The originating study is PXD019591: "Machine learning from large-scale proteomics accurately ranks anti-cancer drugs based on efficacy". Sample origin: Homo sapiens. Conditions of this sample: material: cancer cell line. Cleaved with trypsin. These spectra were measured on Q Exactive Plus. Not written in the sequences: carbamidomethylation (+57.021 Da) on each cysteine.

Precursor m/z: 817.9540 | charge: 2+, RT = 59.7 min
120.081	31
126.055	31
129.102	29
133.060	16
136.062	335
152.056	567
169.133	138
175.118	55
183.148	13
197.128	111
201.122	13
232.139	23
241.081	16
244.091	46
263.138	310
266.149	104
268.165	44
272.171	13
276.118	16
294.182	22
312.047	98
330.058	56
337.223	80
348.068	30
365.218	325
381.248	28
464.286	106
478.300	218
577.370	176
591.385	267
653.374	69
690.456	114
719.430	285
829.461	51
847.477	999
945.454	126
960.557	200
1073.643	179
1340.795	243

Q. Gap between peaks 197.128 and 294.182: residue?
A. Delta = 97.054; match: proline (P) (residue mass 97.053).

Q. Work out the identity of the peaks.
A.
169.133: a2
175.118: y1
197.128: b2
232.139: y2
266.149: int PPA
268.165: int PAV
294.182: b3
337.223: a4
365.218: b4
381.248: int PAVI
464.286: b5
478.300: int PPAVI
577.370: b6
591.385: int PPAVII
653.374: y7-H3PO4
690.456: b7
719.430: y15-H3PO4++
847.477: y9-H3PO4
945.454: y9
960.557: y10-H3PO4
1073.643: y11-H3PO4
1340.795: y14-H3PO4

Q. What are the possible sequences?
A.
- VPPAVIIPPAAPLS(ph)GR: 0.99

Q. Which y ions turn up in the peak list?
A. y1, y2 and y9.

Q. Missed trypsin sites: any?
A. Zero missed sites.

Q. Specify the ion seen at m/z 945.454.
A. mz=945.454; ion=y9; description=the last 9 residues (PPAAPLSGR), charge 1+

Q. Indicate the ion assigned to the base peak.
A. It is y9-H3PO4 at m/z 847.477: the last 9 residues (PPAAPLSGR), charge 1+ after loss of phosphoric acid.